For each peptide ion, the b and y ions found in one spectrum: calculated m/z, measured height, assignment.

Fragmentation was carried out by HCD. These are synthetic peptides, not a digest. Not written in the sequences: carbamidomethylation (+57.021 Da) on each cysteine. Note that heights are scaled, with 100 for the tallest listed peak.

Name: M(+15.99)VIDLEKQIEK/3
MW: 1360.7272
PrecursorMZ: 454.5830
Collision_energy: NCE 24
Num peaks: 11
147.113 11 y1+
247.111 7 b2+
323.200 4 y5++
387.721 4 y6++
389.239 4 y3+
444.263 30 y7++
501.777 33 y8++
517.298 7 y4+
558.319 100 y9++
607.853 26 y10++
645.393 4 y5+

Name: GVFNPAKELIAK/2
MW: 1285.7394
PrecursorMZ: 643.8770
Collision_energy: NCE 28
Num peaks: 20
147.113 23 y1+
157.097 6 b2+
218.150 37 y2+
304.166 20 b3+
331.234 9 y3+
418.208 8 b4+
435.276 27 y8++
444.318 11 y4+
492.298 26 y9++
565.832 57 y10++
573.361 12 y5+
701.456 5 y6+
772.493 8 y7+
843.436 16 b8+
869.545 100 y8+
956.520 22 b9+
983.588 26 y9+
1069.604 21 b10+
1130.657 16 y10+
1140.641 17 b11+

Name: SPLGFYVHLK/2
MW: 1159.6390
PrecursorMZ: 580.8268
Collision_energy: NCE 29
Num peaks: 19
147.113 13 y1+
185.092 36 b2+
260.197 14 y2+
298.176 13 b3+
355.198 12 b4+
397.256 18 y3+
432.242 4 y7++
451.232 7 b8++
488.784 5 y8++
496.324 7 y4+
502.266 3 b5+
537.311 37 y9++
659.388 22 y5+
665.329 3 b6+
764.398 4 b7+
806.456 22 y6+
863.477 100 y7+
901.457 5 b8+
976.561 49 y8+

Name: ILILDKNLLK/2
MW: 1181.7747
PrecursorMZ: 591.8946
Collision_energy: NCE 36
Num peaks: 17
147.113 19 y1+
227.175 100 b2+
260.197 9 y2+
340.259 11 b3+
373.281 5 y3+
422.269 12 y7++
478.811 21 y8++
487.324 17 y4+
535.353 10 y9++
615.419 25 y5+
696.465 3 b6+
730.446 41 y6+
810.508 21 b7+
843.530 72 y7+
923.592 7 b8+
956.614 54 y8+
1069.698 9 y9+

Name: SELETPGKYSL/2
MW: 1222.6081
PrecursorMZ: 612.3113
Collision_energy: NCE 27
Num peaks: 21
132.102 7 y1+
217.082 61 b2+
219.134 15 y2+
330.166 26 b3+
332.687 3 y6++
382.197 2 y3+
383.211 4 y7++
459.209 14 b4+
503.248 1 b9++
504.274 3 y9++
510.292 3 y4+
546.764 2 b10++
560.256 11 b5+
567.314 5 y5+
664.366 100 y6+
765.414 49 y7+
842.425 1 b8+
894.457 19 y8+
1005.489 8 b9+
1007.541 18 y9+
1092.521 4 b10+

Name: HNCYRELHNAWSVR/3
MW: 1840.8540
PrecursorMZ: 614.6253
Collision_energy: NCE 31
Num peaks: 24
175.119 18 y1+
252.109 19 b2+
274.187 2 y2+
361.219 3 y3+
430.677 5 b6++
435.222 7 y7++
487.219 9 b7++
491.764 4 y8++
547.299 9 y4+
555.749 13 b8++
612.770 13 b9++
618.336 15 y5+
648.289 8 b10++
715.868 7 y11++
732.379 25 y6+
741.328 3 b11++
784.844 4 b12++
795.883 43 y12++
852.905 100 y13++
860.347 2 b6+
869.438 6 y7+
973.431 5 b7+
982.522 2 y8+
1111.564 2 y9+

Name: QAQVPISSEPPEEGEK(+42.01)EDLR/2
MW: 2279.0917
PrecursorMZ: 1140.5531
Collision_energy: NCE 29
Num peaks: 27
175.119 2 y1+
200.103 12 b2+
288.203 20 y2+
328.162 72 b3+
403.230 4 y3+
427.230 29 b4+
524.283 3 b5+
532.273 1 y4+
622.294 3 y10++
637.367 3 b6+
670.820 28 y11++
702.378 6 y5+
724.399 1 b7+
811.431 3 b8+
888.442 12 y7+
927.442 18 y16++
940.473 6 b9+
976.976 3 y17++
1017.485 7 y8+
1146.527 3 y9+
1243.580 10 y10+
1340.633 100 y11+
1469.675 10 y12+
1556.708 11 y13+
1643.740 16 y14+
1756.824 3 y15+
1853.876 47 y16+

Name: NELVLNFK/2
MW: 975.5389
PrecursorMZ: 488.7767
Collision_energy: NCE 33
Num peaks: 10
147.113 11 y1+
244.093 61 b2+
261.158 3 y4++
294.181 38 y2+
357.177 32 b3+
408.224 53 y3+
521.308 96 y4+
620.377 100 y5+
733.461 74 y6+
862.503 8 y7+

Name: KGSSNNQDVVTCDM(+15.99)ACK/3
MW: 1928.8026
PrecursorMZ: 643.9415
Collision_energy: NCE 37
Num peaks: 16
147.113 24 y1+
294.640 11 b6++
307.143 48 y2+
378.181 28 y3+
416.183 20 b8++
451.164 10 y7++
474.231 23 b5+
525.216 17 y4+
588.274 34 b6+
640.243 36 y5+
716.332 17 b7+
800.274 42 y6+
831.359 100 b8+
901.321 78 y7+
930.428 26 b9+
1000.390 42 y8+

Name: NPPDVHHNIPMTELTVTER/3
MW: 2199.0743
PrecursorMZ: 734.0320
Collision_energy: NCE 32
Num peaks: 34
175.119 16 y1+
212.103 13 b2+
304.162 3 y2+
309.156 2 b3+
399.188 36 b7++
405.209 12 y3+
424.183 1 b4+
456.210 17 b8++
504.278 14 y4+
512.752 8 b9++
523.251 1 b5+
561.278 4 b10++
588.800 21 y10++
605.325 40 y5+
660.310 4 b6+
718.409 31 y6+
741.843 1 b13++
770.893 5 y13++
797.369 8 b7+
798.385 2 b14++
839.422 4 y14++
847.452 21 y7+
888.957 3 y15++
911.412 9 b8+
946.470 2 y16++
948.500 46 y8+
994.997 17 y17++
1024.496 11 b9+
1043.523 2 y18++
1079.540 19 y9+
1176.593 100 y10+
1289.677 7 y11+
1403.720 9 y12+
1540.779 5 y13+